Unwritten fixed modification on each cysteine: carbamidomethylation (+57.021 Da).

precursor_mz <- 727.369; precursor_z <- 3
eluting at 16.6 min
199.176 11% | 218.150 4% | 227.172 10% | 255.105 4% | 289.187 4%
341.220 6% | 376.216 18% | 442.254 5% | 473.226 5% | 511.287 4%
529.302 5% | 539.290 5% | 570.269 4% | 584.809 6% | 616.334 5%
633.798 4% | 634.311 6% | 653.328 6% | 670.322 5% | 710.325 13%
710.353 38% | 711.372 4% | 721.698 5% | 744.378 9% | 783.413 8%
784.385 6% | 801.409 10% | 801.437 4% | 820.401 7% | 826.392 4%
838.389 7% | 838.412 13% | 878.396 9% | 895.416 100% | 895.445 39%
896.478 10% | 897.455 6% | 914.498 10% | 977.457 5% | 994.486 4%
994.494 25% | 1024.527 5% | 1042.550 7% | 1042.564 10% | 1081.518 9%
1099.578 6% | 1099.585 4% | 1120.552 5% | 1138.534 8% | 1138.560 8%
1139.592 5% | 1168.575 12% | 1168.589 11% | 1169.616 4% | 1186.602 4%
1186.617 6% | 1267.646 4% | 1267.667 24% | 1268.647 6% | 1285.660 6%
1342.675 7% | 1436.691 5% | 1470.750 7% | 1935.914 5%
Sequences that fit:
1. IINTSSGAGLQGSVGQGNYSAAK | 99%
PTMs: none | Explained intensity: 73% | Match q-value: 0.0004
Assigned peaks: 218.150: y2; 227.172: b2; 289.187: y3; 341.220: b3; 376.216: y4; 511.287: b5-H2O; 529.302: b5; 539.290: y5; 616.334: b6; 633.798: y13²⁺; 653.328: y6; 710.353: y7; 721.698: p-NH3³⁺; 744.378: b8; 783.413: b9-H2O; 784.385: b9-NH3; 801.409: b9; 820.401: y8-H2O; 826.392: y18²⁺; 838.412: y8; 878.396: y9-NH3; 895.416: y9; 896.478: b10-H2O; 897.455: b10-NH3; 914.498: b10; 977.457: y21²⁺; 994.494: y10; 1024.527: b11-H2O; 1042.550: b11; 1081.518: y11; 1099.578: b12; 1120.552: y12-H2O; 1138.560: y12; 1168.589: b13-H2O; 1186.602: b13; 1267.667: b14-H2O; 1268.647: b14-NH3; 1285.660: b14; 1342.675: b15; 1436.691: y15; 1470.750: b16; 1935.914: y21-H2O

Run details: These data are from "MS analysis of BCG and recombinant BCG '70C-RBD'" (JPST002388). The sample: organism: Mycobacterium bovis BCG; medium: Sauton medium; extract: SDS-PAGE gel band, in-gel trypsin digest. For digestion, trypsin was used. The mass spectrometer was TripleTOF 5600.